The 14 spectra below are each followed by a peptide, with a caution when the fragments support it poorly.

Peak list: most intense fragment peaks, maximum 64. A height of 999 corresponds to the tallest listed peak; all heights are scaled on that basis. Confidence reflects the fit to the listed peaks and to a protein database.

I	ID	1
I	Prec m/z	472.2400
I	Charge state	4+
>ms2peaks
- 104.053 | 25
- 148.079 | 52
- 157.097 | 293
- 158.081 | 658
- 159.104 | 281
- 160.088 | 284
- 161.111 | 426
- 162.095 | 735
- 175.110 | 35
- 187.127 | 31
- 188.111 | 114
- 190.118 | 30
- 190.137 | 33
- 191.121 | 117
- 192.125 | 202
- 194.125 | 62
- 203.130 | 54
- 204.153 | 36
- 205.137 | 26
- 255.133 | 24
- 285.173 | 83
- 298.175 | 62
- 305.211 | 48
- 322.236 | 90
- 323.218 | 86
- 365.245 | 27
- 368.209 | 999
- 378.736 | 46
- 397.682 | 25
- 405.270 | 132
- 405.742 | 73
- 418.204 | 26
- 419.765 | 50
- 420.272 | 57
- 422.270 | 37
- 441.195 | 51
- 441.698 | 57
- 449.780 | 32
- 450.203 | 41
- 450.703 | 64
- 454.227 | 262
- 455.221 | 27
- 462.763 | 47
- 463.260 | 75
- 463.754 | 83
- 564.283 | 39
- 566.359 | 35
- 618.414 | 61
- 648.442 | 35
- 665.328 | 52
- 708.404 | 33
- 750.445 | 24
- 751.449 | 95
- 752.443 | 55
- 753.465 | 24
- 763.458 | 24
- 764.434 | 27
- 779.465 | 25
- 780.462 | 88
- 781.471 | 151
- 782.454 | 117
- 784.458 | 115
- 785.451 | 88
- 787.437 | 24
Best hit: unknown

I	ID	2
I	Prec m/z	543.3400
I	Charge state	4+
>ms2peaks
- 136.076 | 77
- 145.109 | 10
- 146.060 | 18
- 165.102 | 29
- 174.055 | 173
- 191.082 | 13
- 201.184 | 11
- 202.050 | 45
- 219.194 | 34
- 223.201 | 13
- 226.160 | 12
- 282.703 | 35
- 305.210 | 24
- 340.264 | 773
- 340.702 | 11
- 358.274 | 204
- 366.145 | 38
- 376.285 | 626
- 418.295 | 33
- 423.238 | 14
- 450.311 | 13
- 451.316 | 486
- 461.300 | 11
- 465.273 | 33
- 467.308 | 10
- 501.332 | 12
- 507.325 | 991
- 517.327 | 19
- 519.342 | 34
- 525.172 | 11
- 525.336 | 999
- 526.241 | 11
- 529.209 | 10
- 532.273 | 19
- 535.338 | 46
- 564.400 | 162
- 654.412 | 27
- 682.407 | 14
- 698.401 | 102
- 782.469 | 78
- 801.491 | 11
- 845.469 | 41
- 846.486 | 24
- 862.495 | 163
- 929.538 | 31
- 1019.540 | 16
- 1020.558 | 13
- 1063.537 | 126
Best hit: no peptide assigned

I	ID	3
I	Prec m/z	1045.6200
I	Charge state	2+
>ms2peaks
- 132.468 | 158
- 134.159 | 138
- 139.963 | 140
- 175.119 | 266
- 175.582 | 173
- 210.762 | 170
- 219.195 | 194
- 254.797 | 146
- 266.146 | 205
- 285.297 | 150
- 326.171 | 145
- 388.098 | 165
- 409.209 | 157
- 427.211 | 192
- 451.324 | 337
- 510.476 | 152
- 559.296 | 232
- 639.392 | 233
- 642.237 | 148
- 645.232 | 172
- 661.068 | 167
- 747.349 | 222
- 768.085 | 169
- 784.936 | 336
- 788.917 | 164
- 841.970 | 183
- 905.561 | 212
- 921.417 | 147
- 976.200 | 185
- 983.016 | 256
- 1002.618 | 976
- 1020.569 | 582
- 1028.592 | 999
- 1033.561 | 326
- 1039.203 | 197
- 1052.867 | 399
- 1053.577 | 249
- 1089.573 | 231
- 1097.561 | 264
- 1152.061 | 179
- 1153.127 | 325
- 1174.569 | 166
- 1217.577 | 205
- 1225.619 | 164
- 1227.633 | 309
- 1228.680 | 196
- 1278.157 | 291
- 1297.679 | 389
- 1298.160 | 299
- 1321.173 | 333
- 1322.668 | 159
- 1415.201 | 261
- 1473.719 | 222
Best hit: unknown

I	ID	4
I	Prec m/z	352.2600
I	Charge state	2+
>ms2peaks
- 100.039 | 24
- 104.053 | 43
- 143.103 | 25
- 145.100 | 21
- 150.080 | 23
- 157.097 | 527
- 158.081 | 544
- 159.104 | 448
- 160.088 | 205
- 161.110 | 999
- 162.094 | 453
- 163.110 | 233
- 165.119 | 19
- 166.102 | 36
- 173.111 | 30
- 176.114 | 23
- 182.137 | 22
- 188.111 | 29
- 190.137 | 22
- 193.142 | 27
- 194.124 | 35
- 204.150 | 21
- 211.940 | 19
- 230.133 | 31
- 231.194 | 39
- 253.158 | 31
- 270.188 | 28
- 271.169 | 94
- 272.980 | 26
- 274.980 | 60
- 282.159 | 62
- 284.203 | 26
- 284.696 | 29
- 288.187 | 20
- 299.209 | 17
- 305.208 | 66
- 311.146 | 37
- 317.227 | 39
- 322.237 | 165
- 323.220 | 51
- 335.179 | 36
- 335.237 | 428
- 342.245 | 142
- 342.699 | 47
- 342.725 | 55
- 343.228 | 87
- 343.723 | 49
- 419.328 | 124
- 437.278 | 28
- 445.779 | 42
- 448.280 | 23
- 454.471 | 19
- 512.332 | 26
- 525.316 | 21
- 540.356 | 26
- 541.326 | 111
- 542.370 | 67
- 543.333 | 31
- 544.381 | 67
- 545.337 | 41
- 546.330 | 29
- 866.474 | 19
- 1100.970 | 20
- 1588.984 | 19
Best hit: unidentified

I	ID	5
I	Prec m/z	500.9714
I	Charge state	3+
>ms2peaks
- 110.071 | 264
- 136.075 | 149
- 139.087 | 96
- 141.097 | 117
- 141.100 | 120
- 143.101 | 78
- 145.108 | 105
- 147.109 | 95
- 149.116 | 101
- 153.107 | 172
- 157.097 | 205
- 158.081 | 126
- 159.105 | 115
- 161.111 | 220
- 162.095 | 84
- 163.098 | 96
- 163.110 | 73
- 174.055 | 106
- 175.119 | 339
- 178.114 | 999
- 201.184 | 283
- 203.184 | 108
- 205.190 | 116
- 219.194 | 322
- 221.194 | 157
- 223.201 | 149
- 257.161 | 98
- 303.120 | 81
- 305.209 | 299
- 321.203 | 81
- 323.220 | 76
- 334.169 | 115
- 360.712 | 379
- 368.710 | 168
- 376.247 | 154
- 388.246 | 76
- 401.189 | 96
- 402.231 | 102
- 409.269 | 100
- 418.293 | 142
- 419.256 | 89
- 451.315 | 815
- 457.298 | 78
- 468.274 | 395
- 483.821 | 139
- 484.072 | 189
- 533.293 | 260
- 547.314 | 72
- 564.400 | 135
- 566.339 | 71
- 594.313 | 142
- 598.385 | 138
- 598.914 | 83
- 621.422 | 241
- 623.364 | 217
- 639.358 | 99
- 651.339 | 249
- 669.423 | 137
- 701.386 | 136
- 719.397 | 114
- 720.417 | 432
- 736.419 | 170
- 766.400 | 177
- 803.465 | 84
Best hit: (itraq8)-NNVSIAFK(itraq8) (probable)
Interpreted peaks:
ion	m/z
y1	451.315
y2	598.385
y3	669.423
b1	419.256
b2	533.293
b4	719.397
b4-H2O	701.386
cleaved tag	305.209

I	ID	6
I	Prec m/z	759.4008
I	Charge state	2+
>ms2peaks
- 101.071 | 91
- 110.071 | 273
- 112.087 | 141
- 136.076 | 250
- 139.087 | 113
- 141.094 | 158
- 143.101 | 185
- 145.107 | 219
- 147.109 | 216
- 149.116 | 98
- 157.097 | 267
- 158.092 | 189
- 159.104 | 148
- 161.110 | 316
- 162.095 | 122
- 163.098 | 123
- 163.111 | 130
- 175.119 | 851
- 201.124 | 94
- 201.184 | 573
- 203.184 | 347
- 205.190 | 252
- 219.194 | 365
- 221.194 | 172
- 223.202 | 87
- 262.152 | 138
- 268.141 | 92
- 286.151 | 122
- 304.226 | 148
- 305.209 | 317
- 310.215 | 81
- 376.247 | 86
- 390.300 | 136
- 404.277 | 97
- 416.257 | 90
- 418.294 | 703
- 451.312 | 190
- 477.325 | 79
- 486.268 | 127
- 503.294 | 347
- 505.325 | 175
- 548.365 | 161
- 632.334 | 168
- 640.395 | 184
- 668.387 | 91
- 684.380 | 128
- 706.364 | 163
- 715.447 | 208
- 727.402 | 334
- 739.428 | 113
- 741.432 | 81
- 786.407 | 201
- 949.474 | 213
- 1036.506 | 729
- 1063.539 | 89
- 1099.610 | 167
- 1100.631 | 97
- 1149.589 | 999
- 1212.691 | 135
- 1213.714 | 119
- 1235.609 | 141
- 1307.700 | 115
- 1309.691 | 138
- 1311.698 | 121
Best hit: (itraq8)-LSYAM(ox)ESLQR (confident)
Interpreted peaks:
ion	m/z
y1	175.119
y3	416.257
y4	503.294
y5	632.334
b1	418.294
b2	505.325
b3	668.387
b4	739.428
y1-NH3	158.092
y2-NH3	286.151
y4-NH3	486.268
y7-CH4SO	786.407
y8-CH4SO	949.474
y9-CH4SO	1036.506
a1	390.300
a2	477.325
a3	640.395
p-CH4SO^2	727.402
Q immonium	101.071
R-NH3 immonium	112.087
Y immonium	136.076
cleaved tag	305.209

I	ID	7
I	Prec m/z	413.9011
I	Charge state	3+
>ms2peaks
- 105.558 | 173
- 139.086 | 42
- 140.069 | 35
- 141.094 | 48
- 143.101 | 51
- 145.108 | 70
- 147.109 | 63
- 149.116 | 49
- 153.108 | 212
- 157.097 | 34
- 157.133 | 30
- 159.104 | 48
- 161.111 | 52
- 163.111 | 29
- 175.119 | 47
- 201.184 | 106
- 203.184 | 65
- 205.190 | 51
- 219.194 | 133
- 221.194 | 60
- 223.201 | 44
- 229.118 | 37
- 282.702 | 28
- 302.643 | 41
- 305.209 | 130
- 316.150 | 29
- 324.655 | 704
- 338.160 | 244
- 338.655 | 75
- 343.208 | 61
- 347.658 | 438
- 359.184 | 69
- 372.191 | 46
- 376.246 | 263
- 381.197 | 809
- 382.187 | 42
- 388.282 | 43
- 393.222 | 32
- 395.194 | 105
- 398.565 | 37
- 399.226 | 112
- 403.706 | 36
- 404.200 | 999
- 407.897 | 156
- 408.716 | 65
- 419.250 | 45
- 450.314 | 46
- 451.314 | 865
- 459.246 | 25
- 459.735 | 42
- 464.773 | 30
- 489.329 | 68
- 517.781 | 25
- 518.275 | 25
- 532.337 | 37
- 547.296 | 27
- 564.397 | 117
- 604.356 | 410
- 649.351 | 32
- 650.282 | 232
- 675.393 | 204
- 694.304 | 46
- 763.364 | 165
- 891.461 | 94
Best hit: none found

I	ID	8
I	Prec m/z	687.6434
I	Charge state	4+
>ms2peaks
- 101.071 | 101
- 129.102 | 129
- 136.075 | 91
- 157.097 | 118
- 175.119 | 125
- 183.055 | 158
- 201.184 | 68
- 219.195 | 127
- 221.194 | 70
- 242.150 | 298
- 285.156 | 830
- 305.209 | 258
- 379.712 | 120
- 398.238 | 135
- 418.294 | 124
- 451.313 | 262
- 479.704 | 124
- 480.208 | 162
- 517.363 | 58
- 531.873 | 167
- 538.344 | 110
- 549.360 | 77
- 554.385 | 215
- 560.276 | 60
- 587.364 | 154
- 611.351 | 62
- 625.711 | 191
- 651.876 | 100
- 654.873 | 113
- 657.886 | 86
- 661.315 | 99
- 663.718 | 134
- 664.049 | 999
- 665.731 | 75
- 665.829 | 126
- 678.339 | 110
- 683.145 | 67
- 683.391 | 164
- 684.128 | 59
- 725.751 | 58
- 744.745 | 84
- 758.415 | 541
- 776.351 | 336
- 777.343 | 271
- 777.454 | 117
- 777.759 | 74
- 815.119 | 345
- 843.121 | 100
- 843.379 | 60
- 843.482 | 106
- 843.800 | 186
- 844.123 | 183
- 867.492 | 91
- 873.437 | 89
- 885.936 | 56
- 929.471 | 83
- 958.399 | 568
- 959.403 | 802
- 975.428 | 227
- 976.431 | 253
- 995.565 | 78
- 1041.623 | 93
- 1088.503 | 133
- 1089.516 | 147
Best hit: (itraq8)-LVK(itraq8)LPSRLEDDDPSAQLSR (likely)
Interpreted peaks:
ion	m/z
y1	175.119
y7	758.415
y7^2	379.712
y8	873.437
b1	418.294
b2	517.363
b4^2	531.873
b10^3	587.364
b11^3	625.711
b12^2	995.565
b12^3	664.049
p-H2O^4	683.145
p-NH3^4	683.391
Q immonium	101.071
cleaved tag	305.209

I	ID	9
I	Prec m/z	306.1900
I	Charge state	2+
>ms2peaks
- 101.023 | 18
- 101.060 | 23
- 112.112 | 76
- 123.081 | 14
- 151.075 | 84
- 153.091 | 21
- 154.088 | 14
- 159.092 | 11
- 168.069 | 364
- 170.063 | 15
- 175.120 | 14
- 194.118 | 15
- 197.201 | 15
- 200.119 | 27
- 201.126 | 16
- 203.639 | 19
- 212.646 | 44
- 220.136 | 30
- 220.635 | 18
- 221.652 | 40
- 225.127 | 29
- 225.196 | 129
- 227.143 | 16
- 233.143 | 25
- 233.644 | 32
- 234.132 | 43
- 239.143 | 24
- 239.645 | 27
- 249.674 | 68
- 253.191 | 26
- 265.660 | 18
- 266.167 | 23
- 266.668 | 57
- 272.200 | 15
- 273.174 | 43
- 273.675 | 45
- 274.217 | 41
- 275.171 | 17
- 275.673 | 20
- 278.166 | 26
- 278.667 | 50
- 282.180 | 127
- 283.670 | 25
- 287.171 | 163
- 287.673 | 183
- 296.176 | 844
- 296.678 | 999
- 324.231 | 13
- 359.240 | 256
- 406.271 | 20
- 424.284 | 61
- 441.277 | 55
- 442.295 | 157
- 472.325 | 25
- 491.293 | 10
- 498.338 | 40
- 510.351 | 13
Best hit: not identified

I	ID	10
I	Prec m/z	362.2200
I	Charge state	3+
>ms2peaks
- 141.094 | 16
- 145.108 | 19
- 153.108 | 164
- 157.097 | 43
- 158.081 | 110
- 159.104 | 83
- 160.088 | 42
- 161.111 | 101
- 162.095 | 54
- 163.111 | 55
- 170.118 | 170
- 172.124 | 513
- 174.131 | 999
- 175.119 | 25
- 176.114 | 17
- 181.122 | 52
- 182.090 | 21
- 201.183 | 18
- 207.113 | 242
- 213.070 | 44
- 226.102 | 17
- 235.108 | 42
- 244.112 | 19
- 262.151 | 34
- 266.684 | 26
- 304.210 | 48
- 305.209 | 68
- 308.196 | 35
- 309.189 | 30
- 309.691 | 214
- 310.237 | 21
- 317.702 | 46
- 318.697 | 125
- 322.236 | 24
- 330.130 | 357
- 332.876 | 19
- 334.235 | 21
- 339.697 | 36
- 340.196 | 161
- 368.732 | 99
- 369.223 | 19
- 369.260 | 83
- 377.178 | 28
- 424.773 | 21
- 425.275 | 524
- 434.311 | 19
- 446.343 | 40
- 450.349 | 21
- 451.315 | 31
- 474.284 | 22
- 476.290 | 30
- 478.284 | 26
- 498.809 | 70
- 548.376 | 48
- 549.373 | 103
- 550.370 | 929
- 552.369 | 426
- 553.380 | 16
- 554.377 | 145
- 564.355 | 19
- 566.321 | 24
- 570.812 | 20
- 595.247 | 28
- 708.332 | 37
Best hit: no reliable match

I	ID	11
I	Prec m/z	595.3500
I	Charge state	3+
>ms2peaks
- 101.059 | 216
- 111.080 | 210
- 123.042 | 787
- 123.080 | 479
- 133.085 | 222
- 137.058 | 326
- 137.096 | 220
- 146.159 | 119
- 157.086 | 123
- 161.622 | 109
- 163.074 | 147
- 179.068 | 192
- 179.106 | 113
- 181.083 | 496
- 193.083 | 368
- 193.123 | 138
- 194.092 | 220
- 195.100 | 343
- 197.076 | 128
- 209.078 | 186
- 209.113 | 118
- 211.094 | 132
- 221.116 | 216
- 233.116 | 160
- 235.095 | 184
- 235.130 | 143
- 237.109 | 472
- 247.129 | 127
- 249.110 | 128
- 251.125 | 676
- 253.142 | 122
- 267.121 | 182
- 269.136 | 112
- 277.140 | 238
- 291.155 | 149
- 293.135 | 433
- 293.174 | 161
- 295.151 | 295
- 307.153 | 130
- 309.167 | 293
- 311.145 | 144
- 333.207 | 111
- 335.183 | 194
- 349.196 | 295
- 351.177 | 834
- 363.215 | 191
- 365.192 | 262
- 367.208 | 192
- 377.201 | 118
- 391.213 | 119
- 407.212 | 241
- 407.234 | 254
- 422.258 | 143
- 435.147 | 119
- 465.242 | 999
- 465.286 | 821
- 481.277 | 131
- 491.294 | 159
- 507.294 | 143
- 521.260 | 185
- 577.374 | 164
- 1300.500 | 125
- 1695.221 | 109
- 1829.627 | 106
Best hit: unassigned

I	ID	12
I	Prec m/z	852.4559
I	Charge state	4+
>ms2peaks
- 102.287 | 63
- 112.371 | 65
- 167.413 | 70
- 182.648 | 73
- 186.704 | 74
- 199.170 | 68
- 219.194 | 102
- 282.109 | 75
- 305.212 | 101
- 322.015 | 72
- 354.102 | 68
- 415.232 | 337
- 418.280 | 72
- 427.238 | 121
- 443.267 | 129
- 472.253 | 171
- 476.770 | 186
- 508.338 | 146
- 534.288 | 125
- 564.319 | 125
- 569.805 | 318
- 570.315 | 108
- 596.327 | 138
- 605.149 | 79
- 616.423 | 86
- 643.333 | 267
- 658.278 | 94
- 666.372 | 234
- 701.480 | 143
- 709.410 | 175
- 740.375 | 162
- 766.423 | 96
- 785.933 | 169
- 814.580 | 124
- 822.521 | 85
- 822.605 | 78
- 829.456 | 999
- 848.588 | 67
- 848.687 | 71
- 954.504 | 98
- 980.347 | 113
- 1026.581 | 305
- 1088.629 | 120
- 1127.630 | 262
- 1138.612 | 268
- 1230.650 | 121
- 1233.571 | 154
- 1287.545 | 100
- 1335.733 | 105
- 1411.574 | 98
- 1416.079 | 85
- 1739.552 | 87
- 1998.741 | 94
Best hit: (itraq8)-YGSQIVDAFVAYEQPVFVFIPPFAEIR (possible)
Interpreted peaks:
ion	m/z
y7	829.456
y7^2	415.232
y11	1335.733
y13^2	766.423
b4	740.375
b8	1138.612
y12-NH3^2	709.410
internal QPVF	472.253
cleaved tag	305.212

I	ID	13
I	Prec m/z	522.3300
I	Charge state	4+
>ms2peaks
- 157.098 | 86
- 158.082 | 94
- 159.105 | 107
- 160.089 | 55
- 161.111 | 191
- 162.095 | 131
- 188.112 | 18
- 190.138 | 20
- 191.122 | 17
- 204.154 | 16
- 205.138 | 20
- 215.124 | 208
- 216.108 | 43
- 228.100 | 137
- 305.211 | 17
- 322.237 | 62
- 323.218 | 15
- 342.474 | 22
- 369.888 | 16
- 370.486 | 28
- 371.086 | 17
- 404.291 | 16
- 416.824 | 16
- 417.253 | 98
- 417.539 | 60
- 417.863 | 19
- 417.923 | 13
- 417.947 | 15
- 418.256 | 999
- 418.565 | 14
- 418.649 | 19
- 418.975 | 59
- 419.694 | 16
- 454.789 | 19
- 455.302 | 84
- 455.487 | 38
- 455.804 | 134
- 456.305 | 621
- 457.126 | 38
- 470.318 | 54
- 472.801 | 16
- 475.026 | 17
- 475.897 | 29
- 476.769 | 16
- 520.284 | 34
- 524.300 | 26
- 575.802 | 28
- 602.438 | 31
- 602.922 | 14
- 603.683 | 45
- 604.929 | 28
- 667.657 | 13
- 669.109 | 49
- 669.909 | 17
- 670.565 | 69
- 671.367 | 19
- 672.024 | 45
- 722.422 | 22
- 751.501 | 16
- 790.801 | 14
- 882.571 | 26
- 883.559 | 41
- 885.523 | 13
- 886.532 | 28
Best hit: not identified

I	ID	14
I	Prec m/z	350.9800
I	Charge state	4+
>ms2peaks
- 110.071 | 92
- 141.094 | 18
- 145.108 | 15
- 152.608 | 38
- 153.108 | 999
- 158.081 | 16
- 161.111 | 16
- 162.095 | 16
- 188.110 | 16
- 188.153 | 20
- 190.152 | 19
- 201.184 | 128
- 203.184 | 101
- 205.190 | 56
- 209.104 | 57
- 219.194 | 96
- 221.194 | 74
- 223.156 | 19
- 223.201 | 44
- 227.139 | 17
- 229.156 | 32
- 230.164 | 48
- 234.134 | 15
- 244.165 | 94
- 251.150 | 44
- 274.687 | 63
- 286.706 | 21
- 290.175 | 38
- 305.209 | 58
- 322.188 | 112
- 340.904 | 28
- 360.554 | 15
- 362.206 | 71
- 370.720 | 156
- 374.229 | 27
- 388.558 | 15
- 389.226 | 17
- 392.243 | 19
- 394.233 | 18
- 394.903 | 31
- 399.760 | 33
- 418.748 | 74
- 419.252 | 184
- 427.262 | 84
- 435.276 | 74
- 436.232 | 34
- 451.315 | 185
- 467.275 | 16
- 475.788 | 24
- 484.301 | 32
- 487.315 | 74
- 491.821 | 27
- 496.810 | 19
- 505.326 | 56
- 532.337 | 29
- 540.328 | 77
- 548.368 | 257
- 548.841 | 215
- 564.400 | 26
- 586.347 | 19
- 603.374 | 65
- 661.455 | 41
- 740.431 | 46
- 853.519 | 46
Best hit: no reliable match

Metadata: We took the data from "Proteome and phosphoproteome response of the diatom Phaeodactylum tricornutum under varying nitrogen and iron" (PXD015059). The origin of the sample is Phaeodactylum tricornutum. Protease for the digest: trypsin. The instrument in this experiment was LTQ Orbitrap Velos.